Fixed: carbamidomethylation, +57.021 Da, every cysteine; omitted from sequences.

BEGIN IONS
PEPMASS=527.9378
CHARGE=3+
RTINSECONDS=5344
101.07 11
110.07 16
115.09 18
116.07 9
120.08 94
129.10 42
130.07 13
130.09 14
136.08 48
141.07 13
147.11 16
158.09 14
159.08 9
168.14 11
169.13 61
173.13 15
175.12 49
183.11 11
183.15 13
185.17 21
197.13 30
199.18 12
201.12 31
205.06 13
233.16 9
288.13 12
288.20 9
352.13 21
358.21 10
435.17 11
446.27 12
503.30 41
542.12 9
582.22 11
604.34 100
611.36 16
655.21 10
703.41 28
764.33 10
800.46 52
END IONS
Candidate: M(ox)GFTEVTPVTGASLR (very high)
Precursor mass error: +3.0 ppm
Share of listed intensity explained: 70%
Species: Homo sapiens
Order not fixed by the main ion series: M1-G2, T4-E5, V6-T7, A12-S13
Peak labels: [(120.08, "immonium F"), (141.07, "b2-CH4SO"), (158.09, "y1-NH3"), (159.08, "int(TG)"), (169.13, "int(PV-CO)"), (173.13, "int(VT-CO)"), (175.12, "y1"), (183.11, "int(VT-H2O)"), (197.13, "int(PV)"), (201.12, "int(VT)"), (205.06, "b2"), (288.13, "b3-CH4SO"), (288.20, "y2"), (352.13, "b3"), (358.21, "y3-NH3"), (435.17, "b4-H2O"), (446.27, "y4"), (503.30, "y5"), (582.22, "b5"), (604.34, "y6"), (703.41, "y7"), (764.33, "b7-H2O"), (800.46, "y8")]

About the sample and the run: Taxon: Homo sapiens. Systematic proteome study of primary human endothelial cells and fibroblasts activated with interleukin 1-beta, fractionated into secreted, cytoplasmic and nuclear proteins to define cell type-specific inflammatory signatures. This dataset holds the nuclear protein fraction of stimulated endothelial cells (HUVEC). Conditions of this sample: strain: HUVEC (primary human umbilical vein endothelial cells); material: endothelial cells; treatment: interleukin 1-beta; extract: nuclear protein fraction; method: label-free DDA, Q Exactive. Proteins were cut into peptides with trypsin. The technique used to fragment the peptides was HCD.